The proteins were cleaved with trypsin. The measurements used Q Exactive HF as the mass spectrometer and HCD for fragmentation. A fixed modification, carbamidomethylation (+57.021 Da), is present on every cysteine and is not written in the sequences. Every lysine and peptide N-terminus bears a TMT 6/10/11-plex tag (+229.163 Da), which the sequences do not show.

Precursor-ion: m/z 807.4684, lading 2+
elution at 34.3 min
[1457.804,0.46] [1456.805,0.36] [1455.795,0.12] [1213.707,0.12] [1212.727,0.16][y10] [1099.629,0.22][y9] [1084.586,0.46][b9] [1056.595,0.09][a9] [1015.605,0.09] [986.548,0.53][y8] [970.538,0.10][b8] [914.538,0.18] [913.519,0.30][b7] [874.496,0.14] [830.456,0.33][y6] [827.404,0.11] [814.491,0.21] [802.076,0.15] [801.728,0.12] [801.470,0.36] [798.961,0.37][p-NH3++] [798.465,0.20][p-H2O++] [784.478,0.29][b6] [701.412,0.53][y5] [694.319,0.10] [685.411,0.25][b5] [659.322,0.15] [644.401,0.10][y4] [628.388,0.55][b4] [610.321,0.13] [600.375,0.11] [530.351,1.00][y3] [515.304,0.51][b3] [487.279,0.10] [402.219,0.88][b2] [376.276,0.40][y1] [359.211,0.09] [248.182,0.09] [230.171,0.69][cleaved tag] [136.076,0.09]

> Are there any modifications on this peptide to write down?
Negative.

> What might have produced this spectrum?
GDIIGVEGNPGK (very high, 99%)

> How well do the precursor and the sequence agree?
The theoretical m/z is 807.4668, which gives an error of +2.0 ppm.

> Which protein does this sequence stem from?
Lysine--tRNA ligase (Kars1, Q5XIM7), residues 208 to 219 (not unique: other genes encoding it, 1).

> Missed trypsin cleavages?
Zero.

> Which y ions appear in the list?
y1, y3, y4, y5, y6, y8, y9 and y10.